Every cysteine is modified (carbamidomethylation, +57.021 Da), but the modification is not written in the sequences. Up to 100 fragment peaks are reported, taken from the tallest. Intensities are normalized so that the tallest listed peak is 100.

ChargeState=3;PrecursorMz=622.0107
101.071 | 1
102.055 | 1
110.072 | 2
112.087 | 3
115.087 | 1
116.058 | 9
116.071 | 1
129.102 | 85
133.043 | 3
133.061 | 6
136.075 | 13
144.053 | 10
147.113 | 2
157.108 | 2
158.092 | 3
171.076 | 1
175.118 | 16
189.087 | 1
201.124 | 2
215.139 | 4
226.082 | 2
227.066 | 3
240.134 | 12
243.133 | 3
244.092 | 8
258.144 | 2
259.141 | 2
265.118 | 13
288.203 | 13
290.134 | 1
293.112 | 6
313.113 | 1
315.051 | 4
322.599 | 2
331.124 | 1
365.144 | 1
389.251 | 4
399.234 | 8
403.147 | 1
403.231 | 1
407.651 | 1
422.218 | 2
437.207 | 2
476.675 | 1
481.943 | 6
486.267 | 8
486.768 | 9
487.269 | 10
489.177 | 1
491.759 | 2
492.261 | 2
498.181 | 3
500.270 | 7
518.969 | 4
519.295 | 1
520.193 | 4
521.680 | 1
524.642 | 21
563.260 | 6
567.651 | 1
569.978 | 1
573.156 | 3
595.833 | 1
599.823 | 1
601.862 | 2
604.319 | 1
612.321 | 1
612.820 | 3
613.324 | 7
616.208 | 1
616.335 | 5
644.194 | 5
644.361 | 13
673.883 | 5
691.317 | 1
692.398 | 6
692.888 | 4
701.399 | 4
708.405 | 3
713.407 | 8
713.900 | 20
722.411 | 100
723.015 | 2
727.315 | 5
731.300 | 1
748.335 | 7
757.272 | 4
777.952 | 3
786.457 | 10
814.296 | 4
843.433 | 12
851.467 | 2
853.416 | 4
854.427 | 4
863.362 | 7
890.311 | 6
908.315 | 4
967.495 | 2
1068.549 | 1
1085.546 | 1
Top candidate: YEKPGSPPREVVPRPR (fairly confident, 90%)
Molecular formula: C83H134N26O23; Explained intensity: 38%; Backbone bonds with an ion: 6 of 15; Protein's organism: Homo sapiens; Residues whose order the peaks leave open: G5-S6, P7-P15
Assignments:
ion	m/z
imm. E	102.055
imm. R-NH3	112.087
imm. Y	136.075
y1-H2O	157.108
y1-NH3	158.092
y1	175.118
a2	265.118
b2	293.112
y13^3+	481.943
y14^3+	524.642
y15^3+	567.651
y10^2+	601.862
parent-NH3^3+	616.335
y12^2+	673.883
y13-H2O^2+	713.407
y13-NH3^2+	713.900
y13^2+	722.411
y14^2+	786.457

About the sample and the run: Source organism: Homo sapiens. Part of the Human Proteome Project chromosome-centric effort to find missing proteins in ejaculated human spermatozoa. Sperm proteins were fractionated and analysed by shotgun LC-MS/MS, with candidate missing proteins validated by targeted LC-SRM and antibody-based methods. Experimental condition: material: ejaculated spermatozoa. enzyme=trypsin. Fragmentation mode: HCD.